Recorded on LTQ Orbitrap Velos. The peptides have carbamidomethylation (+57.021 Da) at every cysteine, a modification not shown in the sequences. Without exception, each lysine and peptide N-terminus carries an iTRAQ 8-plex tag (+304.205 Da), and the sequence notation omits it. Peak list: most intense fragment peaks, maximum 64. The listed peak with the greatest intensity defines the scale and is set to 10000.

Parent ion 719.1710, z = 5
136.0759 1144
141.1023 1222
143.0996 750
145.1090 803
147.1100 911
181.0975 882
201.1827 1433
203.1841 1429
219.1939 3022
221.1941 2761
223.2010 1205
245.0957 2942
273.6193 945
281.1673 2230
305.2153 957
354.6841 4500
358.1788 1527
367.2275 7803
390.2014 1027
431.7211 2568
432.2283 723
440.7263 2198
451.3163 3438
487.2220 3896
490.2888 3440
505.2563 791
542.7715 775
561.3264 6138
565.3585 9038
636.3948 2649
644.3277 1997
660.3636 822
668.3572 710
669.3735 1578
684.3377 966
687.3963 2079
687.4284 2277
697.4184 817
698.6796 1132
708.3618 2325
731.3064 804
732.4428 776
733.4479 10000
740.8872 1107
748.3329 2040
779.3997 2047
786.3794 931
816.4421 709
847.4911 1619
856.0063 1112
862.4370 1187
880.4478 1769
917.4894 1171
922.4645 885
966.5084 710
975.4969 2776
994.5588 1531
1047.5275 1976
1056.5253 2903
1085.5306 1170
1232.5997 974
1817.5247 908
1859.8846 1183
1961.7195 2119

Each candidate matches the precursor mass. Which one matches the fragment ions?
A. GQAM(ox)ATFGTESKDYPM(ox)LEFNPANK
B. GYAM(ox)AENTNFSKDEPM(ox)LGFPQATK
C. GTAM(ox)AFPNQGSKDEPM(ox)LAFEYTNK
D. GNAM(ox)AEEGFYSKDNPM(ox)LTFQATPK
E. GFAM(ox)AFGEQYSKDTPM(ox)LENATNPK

A

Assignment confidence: probable
Not ruled out: GQAM(ox)ATFGTESKDYP(ox)MLEFNPANK (outside chance)
Annotation for the first candidate:
Imm-Y	136.0759
int. PM(ox)	245.0957
whole tag	305.2153
int. PM(ox)L	358.1788
y4 2+	367.2275
int. LEF	390.2014
y1	451.3163
int. PM(ox)LE	487.2220
b2	490.2888
b3	561.3264
y2	565.3585
y3	636.3948
b4	708.3618
y4	733.4479
y10 2+	740.8872
int. PM(ox)LEFN	748.3329
b5	779.3997
b6-CH4SO	816.4421
y5	847.4911
b6-H2O	862.4370
b6	880.4478
b12 2+	917.4894
y6	994.5588
b14-H2O 2+	1047.5275
b14 2+	1056.5253